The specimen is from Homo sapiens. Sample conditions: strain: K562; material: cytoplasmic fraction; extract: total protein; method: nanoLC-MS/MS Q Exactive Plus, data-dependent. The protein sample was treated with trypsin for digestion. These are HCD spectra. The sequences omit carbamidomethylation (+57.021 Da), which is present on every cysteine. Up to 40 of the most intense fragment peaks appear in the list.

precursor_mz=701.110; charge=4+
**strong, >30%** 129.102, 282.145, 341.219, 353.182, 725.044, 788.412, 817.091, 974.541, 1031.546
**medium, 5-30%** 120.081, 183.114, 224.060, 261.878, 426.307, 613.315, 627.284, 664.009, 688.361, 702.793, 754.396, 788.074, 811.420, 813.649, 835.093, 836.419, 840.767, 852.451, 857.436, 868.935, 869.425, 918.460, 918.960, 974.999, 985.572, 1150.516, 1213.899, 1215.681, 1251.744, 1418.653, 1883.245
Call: [Gln->pyro-Glu]-QVAASTAQLLVACKVKADQDSEAMKR
Reliability: probable
Chemical formula: C117H201N35O40S2
Explained intensity: 41%
Neutral mass: 2800.411 Da
Annotation: a2 at 183.11, b3 at 282.15, b4 at 353.18, y20+++ at 754.40, y21+++ at 788.07, y22+++ at 817.09, b9-NH3 at 836.42, y23+++ at 840.77, y16++ at 918.46, y16++ iso1 at 918.96, y17++ at 975.00, y18++ at 1031.55, y10 at 1150.52